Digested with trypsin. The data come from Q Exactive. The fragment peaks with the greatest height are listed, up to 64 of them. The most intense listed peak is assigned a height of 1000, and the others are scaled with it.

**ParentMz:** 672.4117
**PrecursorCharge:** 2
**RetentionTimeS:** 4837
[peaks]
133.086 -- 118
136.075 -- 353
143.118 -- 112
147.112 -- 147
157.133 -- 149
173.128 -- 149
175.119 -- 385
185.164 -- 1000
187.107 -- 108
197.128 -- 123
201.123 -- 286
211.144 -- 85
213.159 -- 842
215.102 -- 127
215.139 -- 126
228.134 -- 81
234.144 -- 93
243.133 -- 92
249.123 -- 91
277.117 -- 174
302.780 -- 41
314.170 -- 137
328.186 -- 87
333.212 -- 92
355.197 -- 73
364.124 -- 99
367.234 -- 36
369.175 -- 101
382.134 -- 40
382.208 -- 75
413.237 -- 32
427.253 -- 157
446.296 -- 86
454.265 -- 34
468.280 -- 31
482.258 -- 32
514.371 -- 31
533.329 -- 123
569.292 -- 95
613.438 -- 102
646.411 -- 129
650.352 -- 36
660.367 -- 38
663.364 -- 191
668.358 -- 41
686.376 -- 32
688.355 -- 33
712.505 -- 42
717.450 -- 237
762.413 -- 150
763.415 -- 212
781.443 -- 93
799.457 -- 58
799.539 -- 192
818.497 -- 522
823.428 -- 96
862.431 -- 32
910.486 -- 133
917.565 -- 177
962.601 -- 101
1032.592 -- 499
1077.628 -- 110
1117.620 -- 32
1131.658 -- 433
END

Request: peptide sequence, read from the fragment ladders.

Neutral mass 1342.809 Da (precursor m/z 672.4117, 2+).

The y ions, taken from the C-terminus, build up from water plus a proton (19.018):
y1 147.112: +128.094 = K
y2 234.144: +87.032 = S
y3 333.212: +99.068 = V
y4 446.296: +113.084 = L/I
y5 533.329: +87.033 = S
y6 646.411: +113.082 = L/I
y7 717.450: +71.039 = A
y8 818.497: +101.047 = T
y9 917.565: +99.068 = V
y10 1032.592: +115.027 = D
y11 1131.658: +99.066 = V
Mass difference, last y ion to MH+: 212.16 = a gap that may be L/I + V (this step gives no order)

b ladder as read from the N-terminus, with a proton (1.007) as the base:
b2 213.159: +212.152 = a gap that may be L/I + V (this step gives no order)
b4 427.253: +214.094 = a gap that may be D + V (this step gives no order)

These steps get as far as [212.152 Da]VDVTALSLVSK, leaving the gaps open. I and L are not distinguished.

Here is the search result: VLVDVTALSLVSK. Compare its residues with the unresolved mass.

212.152: VL, 212.152 by calculation
Its calculated mass is 1342.807 Da, and the precursor gives 1342.809.

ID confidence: 0.99
Labelled peaks: 147.11 (y1) | 173.13 (internal-VT-CO) | 185.16 (a2) | 187.11 (internal-VS) | 201.12 (internal-VT) | 213.16 (b2) | 215.10 (internal-VD) | 234.14 (y2) | 314.17 (internal-VDV) | 328.19 (internal-LVD) | 333.21 (y3) | 427.25 (b4) | 446.30 (y4) | 533.33 (y5) | 646.41 (y6) | 717.45 (y7) | 818.50 (y8) | 917.57 (y9) | 1032.59 (y10) | 1131.66 (y11)